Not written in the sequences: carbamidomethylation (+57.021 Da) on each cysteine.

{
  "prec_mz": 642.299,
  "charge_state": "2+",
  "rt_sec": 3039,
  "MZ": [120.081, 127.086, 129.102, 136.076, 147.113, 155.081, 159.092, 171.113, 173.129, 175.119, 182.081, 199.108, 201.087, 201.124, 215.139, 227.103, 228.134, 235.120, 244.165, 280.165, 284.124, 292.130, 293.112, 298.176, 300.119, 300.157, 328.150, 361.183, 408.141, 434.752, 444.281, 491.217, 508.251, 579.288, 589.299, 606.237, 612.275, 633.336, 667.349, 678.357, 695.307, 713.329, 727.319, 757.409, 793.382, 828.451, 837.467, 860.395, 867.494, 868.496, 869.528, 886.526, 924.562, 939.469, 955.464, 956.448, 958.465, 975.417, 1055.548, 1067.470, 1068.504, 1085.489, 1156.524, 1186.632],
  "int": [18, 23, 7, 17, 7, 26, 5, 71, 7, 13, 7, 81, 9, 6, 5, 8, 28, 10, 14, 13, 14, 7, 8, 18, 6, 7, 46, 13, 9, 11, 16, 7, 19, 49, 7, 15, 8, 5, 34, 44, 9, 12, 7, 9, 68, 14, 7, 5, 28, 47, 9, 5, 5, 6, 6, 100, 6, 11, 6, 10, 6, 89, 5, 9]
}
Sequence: [Delta:H(2)C(2)]-TAEYDVAFGER
Assignment confidence: 0.85
Other contenders: other (0.15)
Mods: an acetaldehyde adduct on the N-terminus; Calculated monoisotopic mass: 1282.5830 Da; Matched intensity: 58%; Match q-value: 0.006
Peak labels:
mz,ion
175.119,y1
361.183,y3
508.251,y4
579.288,y5
678.357,y6
793.382,y7
956.448,y8
1085.489,y9
1156.524,y10
199.108,b2
328.150,b3
491.217,b4
606.237,b5
1067.470,y9-H2O
171.113,a2
300.157,a3
201.087,internal AE
293.112,internal EY
408.141,internal EYD
120.081,Imm-F
136.076,Imm-Y

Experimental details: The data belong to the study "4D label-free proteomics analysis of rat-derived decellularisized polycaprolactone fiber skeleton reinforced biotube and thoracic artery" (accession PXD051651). Material from Rattus norvegicus was analysed. The sample: material: decellularized polycaprolactone fiber reinforced biotube. Proteins were digested with trypsin. Note that the data were acquired on Orbitrap Fusion with HCD fragmentation.